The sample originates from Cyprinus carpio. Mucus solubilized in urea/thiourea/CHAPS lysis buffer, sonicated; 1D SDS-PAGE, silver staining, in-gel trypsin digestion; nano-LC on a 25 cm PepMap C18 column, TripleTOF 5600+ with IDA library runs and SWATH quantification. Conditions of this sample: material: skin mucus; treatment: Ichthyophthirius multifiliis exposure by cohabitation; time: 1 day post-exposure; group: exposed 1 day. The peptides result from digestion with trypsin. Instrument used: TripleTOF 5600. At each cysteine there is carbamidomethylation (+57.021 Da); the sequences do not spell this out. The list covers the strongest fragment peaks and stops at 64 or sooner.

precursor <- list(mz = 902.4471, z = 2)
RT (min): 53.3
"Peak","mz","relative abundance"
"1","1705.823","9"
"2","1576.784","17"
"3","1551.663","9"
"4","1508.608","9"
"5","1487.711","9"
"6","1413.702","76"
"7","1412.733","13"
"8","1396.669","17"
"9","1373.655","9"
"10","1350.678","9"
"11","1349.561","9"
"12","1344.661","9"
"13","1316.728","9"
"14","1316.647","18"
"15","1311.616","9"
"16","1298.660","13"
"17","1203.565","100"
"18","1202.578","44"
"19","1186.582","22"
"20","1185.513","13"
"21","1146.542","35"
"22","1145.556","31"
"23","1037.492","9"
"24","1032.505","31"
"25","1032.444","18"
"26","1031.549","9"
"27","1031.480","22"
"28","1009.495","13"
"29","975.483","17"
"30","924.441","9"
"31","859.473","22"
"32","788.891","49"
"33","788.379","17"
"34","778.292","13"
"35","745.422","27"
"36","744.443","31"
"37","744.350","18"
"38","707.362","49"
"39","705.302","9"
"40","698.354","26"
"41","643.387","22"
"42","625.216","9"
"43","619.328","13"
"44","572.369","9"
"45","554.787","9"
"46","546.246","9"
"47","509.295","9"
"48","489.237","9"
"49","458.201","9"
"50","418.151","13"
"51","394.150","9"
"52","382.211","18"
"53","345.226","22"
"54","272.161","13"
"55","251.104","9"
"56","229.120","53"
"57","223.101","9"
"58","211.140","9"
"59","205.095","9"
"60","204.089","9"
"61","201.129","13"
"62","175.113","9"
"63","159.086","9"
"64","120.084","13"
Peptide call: VEYPIGNGDDTALNGIR
Estimated confidence: very high
Alternatives: nothing close
Mods: none
Formula: C77H122N22O28
Calculated mass: 1802.8799 Da
Error: -0.1 ppm
Backbone bonds with an ion: 9 of 16
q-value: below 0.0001
Peak identities:
229.12: b2
345.23: y3
382.21: internal PIGN
489.24: b4
643.39: y6
698.35: y14-NH3^2+
744.44: y7
788.38: y15^2+
859.47: y8
1145.56: y11
1202.58: y12
1412.73: y14